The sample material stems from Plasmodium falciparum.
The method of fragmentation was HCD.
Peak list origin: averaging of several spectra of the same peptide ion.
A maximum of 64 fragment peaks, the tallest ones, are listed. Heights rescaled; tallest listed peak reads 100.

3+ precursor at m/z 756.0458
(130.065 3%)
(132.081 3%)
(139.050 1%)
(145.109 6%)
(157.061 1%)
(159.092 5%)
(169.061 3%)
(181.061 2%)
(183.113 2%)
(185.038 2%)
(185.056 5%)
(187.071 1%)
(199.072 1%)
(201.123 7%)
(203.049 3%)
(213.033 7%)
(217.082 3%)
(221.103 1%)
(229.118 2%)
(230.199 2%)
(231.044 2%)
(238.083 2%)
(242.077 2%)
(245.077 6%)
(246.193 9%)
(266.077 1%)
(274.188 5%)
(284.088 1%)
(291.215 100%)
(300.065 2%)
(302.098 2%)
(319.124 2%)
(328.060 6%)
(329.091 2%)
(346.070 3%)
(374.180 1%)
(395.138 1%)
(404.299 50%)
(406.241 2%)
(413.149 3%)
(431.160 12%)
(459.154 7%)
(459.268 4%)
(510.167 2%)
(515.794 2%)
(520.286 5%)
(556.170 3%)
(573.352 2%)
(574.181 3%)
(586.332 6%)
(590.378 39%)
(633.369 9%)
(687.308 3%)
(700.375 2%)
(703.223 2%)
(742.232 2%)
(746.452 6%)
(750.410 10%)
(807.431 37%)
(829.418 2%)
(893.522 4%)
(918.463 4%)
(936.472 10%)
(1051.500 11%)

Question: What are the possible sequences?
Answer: (itraq4)-DNLVNEYDEHFILNDK(itraq4)
Conf.: 0.99

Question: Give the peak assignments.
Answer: {"145.11": "whole tag", "274.19": "y1-NH3", "291.22": "y1", "374.18": "b2", "406.24": "y2", "459.27": "a3", "515.79": "y7^2", "520.29": "y3", "586.33": "b4", "633.37": "y4", "687.31": "b10^2", "700.38": "b5", "746.45": "y5", "829.42": "b6", "893.52": "y6"}

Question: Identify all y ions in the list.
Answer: y1, y2, y3, y4, y5, y6 and y7.

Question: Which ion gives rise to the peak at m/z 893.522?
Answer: The peak at m/z 893.522 belongs to y6, i.e. the last 6 residues (FILNDK), charge 1+.

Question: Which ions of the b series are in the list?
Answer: b2, b4, b5, b6 and b10.